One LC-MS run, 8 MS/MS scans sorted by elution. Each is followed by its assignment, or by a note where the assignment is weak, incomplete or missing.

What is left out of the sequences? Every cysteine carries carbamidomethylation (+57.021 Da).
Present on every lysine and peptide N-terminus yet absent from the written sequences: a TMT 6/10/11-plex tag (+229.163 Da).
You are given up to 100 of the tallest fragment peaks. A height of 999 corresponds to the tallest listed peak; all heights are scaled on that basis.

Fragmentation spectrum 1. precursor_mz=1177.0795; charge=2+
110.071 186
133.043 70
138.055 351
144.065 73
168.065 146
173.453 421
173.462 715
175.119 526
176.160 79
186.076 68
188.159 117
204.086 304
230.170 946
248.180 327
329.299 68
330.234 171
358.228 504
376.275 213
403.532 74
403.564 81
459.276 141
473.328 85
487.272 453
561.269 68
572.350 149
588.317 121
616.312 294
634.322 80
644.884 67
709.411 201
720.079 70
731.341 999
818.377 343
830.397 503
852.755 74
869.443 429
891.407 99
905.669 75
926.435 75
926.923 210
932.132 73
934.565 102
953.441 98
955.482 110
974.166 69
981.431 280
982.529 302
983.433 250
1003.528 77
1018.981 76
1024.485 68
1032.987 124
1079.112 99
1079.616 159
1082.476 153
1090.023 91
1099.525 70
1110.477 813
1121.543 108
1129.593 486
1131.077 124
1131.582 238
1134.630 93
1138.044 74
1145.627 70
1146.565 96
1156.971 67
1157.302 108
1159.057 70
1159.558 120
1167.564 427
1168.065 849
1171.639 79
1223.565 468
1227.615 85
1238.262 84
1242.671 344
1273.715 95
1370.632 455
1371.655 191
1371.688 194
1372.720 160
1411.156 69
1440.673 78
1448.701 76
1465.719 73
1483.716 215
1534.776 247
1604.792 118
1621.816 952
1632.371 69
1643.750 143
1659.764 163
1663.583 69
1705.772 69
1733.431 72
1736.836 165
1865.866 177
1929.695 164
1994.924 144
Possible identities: {"QEEDSYEIFICHANVIR at M+1": "near certain, 99%"}
PTMs: only the fixed ones
Molecular formula: C100[13C]4H159N26[15N]O33S
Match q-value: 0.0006
Organism: Homo sapiens
Order not fixed by the main ion series: none
Assigned peaks: 731.34 b4, 1621.82 y13, 230.17 tag ion, 1168.07 precursor-NH3++, 1110.48 b7, 175.12 y1, 358.23 b1, 1129.59 y9, 1223.57 b8, 1370.63 b9, 487.27 b2, 869.44 y7, 1167.56 precursor-H2O++, 1242.67 y10, 818.38 b5, 982.53 y8, 616.31 b3, 981.43 b6, 983.43 b14++, 1534.78 y12, 1483.72 b10, 709.41 y6, 110.07 imm. H, 1865.87 y15, 330.23 a1, 1736.84 y14, 1082.48 a7, 572.35 y5, 1994.92 y16, 1643.75 b11, 459.28 a2, 1032.99 b15++, 588.32 a3, 1604.79 y13-NH3, 953.44 a6, 926.44 b13++, 1465.72 b10-H2O, 133.04 imm. C(cam)

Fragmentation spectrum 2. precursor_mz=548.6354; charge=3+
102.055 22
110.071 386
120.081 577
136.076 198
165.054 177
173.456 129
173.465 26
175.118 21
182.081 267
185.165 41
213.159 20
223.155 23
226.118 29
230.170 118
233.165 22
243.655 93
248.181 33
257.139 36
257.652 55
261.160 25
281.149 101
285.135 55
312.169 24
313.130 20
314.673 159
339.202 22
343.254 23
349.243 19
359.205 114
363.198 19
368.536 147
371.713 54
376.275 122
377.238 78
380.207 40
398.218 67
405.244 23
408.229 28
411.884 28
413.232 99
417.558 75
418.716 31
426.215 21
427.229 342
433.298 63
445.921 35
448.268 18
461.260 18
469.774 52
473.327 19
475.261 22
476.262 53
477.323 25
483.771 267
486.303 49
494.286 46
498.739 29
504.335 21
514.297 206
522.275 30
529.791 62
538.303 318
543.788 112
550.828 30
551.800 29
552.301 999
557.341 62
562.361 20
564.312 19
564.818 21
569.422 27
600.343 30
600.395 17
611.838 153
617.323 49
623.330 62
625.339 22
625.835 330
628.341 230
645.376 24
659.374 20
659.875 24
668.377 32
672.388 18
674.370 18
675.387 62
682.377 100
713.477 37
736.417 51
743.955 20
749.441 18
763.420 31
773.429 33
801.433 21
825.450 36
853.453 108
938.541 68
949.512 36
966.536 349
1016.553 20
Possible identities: {"FHNPQIHFLVY": "near certain, 99%"}
PTMs: only the fixed ones
Molecular formula: C78[13C]4H115N18[15N]O17
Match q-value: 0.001
Organism: Homo sapiens
Order not fixed by the main ion series: none
Assigned peaks: 552.30 b7++, 120.08 imm. F, 110.07 imm. H, 966.54 b6, 427.23 b5++, 625.84 b8++, 483.77 b6++, 182.08 y1, 628.34 b3, 514.30 b2, 136.08 imm. Y, 314.67 b3++, 230.17 tag ion, 543.79 b7-NH3++, 853.45 b5, 281.15 y2, 682.38 b9++, 377.24 b1, 938.54 a6, 398.22 int. IHF, 623.33 int. PQIHF, 285.14 int. HF, 257.65 b2++, 476.26 int. PQIH, 736.42 int. PQIHFL, 486.30 a2, 617.32 b8-NH3++, 185.17 int. LV-CO, 949.51 b6-NH3, 257.14 int. HF-CO, 418.72 b5-NH3++, 600.34 a3, 226.12 int. PQ, 261.16 int. FL, 475.26 b6-NH3++, 233.17 int. FL-CO, 339.20 int. PQI, 213.16 int. LV, 1016.55 y8, 363.20 b4++, 349.24 a1

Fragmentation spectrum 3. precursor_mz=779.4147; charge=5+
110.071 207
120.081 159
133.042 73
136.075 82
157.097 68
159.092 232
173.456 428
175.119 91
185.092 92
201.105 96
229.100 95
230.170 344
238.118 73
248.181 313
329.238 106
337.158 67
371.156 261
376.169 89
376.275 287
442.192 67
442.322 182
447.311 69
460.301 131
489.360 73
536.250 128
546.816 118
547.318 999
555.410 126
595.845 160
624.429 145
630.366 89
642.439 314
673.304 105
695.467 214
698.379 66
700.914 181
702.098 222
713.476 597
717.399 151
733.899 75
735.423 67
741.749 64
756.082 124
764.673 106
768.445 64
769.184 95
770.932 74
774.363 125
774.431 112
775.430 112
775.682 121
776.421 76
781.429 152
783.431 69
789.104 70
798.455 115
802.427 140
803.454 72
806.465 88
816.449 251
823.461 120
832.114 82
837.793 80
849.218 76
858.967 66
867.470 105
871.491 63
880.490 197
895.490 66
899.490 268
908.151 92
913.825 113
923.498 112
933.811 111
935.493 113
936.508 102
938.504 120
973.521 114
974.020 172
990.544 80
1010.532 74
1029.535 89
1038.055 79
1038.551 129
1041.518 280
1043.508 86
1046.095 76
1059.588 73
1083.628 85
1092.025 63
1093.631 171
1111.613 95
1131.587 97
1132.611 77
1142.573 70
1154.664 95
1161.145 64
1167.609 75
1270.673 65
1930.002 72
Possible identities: {"EVYKDPPLCAWEAN(+0.98)KFLTPGLTHTMER at M+1": "very likely, 90%"}
PTMs: deamidation on N14
Molecular formula: C168[13C]12H278N39[15N]3O49S2
Organism: Homo sapiens
Order not fixed by the main ion series: E1-D5, P7-L8, C9-A10, A13-N14, K15-L17, P19-L21, T24-E26
Assigned peaks: 547.32 b5++, 230.17 tag ion, 1041.52 y9, 816.45 b10++, 159.09 imm. W, 110.07 imm. H, 880.49 y13++, 700.91 b8++, 974.02 b12++, 1093.63 b5, 595.85 b6++, 120.08 imm. F, 1038.55 y16++ isotope, 536.25 y4, 774.36 y6, 973.52 y15++, 933.81 y22+++, 673.30 y5, 175.12 y1, 1029.54 y16-NH3++, 136.08 imm. Y, 1038.06 y16++, 133.04 imm. C(cam), 1930.00 b12-NH3, 1142.57 y10, 735.42 int. VYKD, 337.16 y5++, 871.49 y13-H2O++

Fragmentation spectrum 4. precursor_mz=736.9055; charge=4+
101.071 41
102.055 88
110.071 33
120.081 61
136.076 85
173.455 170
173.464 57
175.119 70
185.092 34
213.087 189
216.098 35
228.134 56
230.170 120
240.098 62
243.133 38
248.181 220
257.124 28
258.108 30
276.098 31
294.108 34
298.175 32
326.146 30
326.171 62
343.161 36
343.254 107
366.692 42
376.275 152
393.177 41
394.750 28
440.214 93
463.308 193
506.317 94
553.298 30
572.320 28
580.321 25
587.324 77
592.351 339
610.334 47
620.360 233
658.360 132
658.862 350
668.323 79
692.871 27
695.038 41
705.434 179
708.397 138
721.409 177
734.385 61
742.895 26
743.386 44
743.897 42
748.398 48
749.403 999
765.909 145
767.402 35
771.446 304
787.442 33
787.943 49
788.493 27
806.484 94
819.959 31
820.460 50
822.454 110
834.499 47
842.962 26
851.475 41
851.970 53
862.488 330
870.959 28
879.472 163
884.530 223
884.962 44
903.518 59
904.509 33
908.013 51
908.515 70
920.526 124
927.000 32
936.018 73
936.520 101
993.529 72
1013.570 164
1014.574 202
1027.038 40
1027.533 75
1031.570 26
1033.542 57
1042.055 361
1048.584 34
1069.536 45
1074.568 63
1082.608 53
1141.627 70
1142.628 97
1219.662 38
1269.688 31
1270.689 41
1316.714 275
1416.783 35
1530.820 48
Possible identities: {"ELDALLEQQN(+0.98)TIESKM(+15.99)VTLHR at M+1": "long shot, 35%", "ELDALLEQQNTIESKM(+15.99)VTLHR at M+2": "long shot, 20%", "ELDALLEQQ(+0.98)NTIESKM(+15.99)VTLHR at M+1": "long shot, 5%"}
The 1 Da shift has two readings: isotope or deamidation.
Assigned peaks under the best match: 771.45 b5, 1316.71 b19++, 884.53 b6, 1014.57 b7 isotope, 721.41 y10-NH3++, 1013.57 b7, 658.36 b4, 230.17 tag ion, 1142.63 b8 isotope, 102.06 imm. E, 587.32 b3, 175.12 y1, 1141.63 b8, 1270.69 b9 isotope, 101.07 imm. Q, 110.07 imm. H, 1269.69 b9

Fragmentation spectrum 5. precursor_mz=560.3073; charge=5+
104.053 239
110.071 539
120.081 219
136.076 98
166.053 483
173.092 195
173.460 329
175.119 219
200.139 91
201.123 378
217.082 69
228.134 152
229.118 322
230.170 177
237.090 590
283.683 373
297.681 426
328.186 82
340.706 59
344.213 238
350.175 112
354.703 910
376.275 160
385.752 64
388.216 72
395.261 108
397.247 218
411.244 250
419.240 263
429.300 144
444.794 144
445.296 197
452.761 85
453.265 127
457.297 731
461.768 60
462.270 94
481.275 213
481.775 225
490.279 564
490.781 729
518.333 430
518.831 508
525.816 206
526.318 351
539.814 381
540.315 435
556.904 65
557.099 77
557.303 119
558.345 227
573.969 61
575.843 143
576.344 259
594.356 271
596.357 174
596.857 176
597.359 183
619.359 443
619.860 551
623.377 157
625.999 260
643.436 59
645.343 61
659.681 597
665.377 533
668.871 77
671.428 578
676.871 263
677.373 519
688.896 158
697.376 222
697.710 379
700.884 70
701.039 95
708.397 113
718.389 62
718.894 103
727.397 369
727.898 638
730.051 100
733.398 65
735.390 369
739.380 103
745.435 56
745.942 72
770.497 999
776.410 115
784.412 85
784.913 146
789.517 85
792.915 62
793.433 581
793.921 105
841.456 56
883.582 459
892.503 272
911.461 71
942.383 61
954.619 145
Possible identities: unassigned

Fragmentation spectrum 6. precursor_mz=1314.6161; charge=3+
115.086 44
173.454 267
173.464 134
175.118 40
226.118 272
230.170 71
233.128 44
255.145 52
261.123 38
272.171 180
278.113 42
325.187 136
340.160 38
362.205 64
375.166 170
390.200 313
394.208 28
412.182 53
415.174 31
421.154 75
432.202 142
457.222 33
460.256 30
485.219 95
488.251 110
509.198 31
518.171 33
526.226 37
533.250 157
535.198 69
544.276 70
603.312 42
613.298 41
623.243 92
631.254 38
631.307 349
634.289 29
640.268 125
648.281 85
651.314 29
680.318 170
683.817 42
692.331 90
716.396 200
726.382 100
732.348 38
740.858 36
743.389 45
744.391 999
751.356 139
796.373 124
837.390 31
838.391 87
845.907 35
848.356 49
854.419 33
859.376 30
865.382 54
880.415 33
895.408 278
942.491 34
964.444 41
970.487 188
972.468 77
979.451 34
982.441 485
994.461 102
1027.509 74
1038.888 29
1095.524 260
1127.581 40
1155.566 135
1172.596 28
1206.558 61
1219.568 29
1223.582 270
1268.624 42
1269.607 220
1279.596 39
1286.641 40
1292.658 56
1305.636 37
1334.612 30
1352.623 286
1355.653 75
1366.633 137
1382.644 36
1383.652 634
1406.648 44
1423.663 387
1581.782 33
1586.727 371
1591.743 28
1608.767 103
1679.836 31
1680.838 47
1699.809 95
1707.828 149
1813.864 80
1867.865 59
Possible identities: {"CPGSLPEGQNNPQVCPYNLYAEQLSGSAFTCPR at M+1": "near certain, 99%"}
PTMs: only the fixed ones
Molecular formula: C166[13C]4H259N46[15N]O55S3
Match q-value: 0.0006
Organism: Homo sapiens
Order not fixed by the main ion series: P2-G3, P6-E7, P12-Q13, P16-Y17
Assigned peaks: 744.39 b5, 1383.65 b11, 982.44 y9, 1423.66 y13, 1586.73 y14, 631.31 b4, 390.20 b1, 1352.62 y12, 895.41 y8, 226.12 int. PQ, 1223.58 y11, 1095.52 y10, 1269.61 b10, 716.40 a5, 970.49 b7, 272.17 y2, 375.17 int. PYN, 680.32 y5, 533.25 y4, 1707.83 b14, 432.20 y3, 751.36 y6, 1366.63 b11-NH3, 325.19 int. PQV, 1155.57 b9, 640.27 int. PEGQNN, 488.25 int. PYNL, 1608.77 b13, 726.38 b5-H2O, 485.22 int. PQVC, 1699.81 y15, 838.39 y7, 1813.86 y16, 1355.65 a11, 421.15 int. CPY, 1027.51 b8, 230.17 tag ion, 544.28 b3, 535.20 int. CPYN, 362.21 a1, 1206.56 y11-NH3, 1867.87 b15, 412.18 int. PEGQ, 255.15 y2-NH3, 1680.84 a14 isotope, 1406.65 y13-NH3, 233.13 int. PY-CO, 603.31 a4, 278.11 int. YN, 613.30 b4-H2O, 175.12 y1, 1279.60 y22++, 340.16 int. NPQ, 261.12 int. PY, 526.23 int. PEGQN, 942.49 a7, 415.17 y3-NH3, 1679.84 a14, 1334.61 y12-H2O, 651.31 int. PYNLY, 1591.74 b13-NH3

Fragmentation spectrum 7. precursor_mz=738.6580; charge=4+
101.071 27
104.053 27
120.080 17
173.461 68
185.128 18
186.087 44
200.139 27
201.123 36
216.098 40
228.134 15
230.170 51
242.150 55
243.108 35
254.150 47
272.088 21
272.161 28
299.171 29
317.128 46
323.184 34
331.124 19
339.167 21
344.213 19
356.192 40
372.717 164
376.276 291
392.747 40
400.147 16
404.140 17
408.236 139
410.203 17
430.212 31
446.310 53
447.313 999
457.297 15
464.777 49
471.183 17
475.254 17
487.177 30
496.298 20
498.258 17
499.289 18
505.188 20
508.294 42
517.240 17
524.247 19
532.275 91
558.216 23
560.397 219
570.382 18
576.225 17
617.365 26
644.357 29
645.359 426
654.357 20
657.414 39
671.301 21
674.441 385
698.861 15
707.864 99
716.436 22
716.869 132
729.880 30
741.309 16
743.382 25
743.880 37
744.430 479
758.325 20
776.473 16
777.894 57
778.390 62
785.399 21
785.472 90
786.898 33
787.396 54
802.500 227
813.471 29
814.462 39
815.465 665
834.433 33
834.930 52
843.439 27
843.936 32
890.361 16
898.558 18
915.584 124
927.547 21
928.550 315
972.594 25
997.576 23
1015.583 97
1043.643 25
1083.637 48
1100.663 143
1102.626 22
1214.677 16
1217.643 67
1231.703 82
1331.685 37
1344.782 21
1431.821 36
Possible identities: {"NMGLVALSSDNTASLM(+15.99)GQLQNIAK at M+1": "very likely, 90%"}
PTMs: oxidation on M16
Molecular formula: C119[13C]8H218N32[15N]2O41S2
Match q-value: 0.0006
Organism: Homo sapiens
Order not fixed by the main ion series: S9-D10, T12-M16
Assigned peaks: 447.31 y2, 815.47 b6, 744.43 b5, 645.36 b4, 674.44 y4, 928.55 b7, 376.28 y1, 802.50 y5, 560.40 y3, 1100.66 y8, 915.58 y6, 1015.58 b8, 532.28 b3, 785.47 y5-NH3, 1217.64 b10, 242.15 int. QL, 230.17 tag ion, 1083.64 y8-NH3, 254.15 int. ALS-H2O, 186.09 int. GQ, 356.19 int. LQN, 216.10 int. NT, 657.41 y4-NH3, 1331.69 b11, 201.12 int. LS, 243.11 int. QN, 299.17 int. GQL, 272.16 int. ALS, 104.05 imm. M, 200.14 int. NI-CO, 101.07 imm. Q, 617.37 a4, 1043.64 y7, 997.58 b8-H2O, 716.44 a5, 344.21 b1, 331.12 int. DNT, 898.56 y6-NH3, 185.13 int. AL, 475.25 b2, 404.14 int. SSDN, 228.13 int. NI

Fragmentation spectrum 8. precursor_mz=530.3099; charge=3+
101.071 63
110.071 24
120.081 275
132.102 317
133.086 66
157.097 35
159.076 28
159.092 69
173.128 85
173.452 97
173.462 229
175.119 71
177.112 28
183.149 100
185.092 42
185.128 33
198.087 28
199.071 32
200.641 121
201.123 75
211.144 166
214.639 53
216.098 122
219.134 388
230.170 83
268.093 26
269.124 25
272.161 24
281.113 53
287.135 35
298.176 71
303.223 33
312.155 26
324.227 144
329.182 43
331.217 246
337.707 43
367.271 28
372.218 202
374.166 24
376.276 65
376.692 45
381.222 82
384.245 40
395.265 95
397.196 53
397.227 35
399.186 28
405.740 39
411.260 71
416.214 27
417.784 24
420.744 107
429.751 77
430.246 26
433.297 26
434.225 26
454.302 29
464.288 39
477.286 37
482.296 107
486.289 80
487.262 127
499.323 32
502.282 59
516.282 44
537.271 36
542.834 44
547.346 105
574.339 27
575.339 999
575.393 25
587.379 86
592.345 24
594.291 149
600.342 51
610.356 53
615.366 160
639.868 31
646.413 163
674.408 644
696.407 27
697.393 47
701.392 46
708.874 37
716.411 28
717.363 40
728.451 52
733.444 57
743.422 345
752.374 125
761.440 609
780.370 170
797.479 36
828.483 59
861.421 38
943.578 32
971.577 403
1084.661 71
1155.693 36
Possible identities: {"TPFVSPLLASQSL": "near certain, 99%"}
PTMs: only the fixed ones
Molecular formula: C71[13C]4H122N15[15N]O21
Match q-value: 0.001
Organism: Homo sapiens
Order not fixed by the main ion series: P2-F3, P6-L7, S10-Q11
Assigned peaks: 575.34 b3, 674.41 b4, 761.44 b5, 971.58 b7, 219.13 y2, 743.42 b5-H2O, 132.10 y1, 120.08 imm. F, 331.22 b1, 211.14 int. PL, 646.41 a4, 324.23 int. PLL, 216.10 int. SQ, 482.30 int. PLLAS, 547.35 a3, 183.15 int. PL-CO, 395.27 int. PLLA, 230.17 tag ion, 201.12 y2-H2O, 1084.66 b8, 411.26 int. SPLL, 298.18 int. SPL, 101.07 imm. Q, 828.48 y8, 733.44 a5, 610.36 int. PLLASQ, 329.18 y3-H2O, 185.09 int. SP, 1155.69 b9, 287.14 int. ASQ, 157.10 int. SP-CO, 303.22 a1, 185.13 int. LA, 943.58 a7, 198.09 int. SQ-H2O, 159.08 int. AS, 416.21 y4-H2O, 434.23 y4, 269.12 int. ASQ-H2O, 272.16 int. LAS, 374.17 int. ASQS

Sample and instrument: The analysed material came from Homo sapiens. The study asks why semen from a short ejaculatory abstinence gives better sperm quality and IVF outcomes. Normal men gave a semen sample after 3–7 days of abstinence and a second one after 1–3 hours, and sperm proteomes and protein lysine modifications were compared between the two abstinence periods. Recorded for this sample: material: sperm from semen; clinical group: normal. The protein sample was treated with trypsin for digestion. Instrument used: Orbitrap Fusion. Fragmentation used: HCD.